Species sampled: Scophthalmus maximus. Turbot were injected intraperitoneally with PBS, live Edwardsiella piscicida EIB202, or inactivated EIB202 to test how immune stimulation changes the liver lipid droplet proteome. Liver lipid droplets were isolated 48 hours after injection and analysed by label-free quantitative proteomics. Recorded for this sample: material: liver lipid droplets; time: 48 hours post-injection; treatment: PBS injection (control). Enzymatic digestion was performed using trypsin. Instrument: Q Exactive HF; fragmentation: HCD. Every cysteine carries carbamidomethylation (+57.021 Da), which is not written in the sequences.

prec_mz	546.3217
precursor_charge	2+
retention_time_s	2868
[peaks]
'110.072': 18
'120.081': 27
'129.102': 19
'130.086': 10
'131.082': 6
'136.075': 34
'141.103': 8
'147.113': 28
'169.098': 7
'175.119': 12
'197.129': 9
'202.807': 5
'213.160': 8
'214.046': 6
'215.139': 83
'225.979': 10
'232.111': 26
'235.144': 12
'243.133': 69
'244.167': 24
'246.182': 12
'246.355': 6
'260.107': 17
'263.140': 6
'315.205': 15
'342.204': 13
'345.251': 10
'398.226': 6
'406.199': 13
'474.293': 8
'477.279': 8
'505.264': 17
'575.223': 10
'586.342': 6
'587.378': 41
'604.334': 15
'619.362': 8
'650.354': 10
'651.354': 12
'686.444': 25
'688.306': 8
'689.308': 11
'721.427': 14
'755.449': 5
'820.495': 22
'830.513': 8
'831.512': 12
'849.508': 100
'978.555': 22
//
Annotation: y1 147.11 | y2 246.18 | y3 345.25 | y4 474.29 | y5 587.38 | y6 686.44 | y7 849.51 | y8 978.56 | b2 243.13 | b3 406.20 | b4 505.26 | y1-18 129.10 | y1-17 130.09 | y7-18 831.51 | a2 215.14 | VL internal 213.16 | YV-28 internal 235.14 | YV internal 263.14 | VLE internal 342.20 | Y immonium 136.08
Sequence: LEYVLEVVK - high, 99%
Calculated mass: 1090.6274 Da
Error: +1.3 ppm
Matched intensity: 62%
Backbone bonds with an ion: 8 of 8
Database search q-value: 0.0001
Source protein: Si:ch211-11k18.4 (si:ch211-11k18.4, A0A2U9CQ70)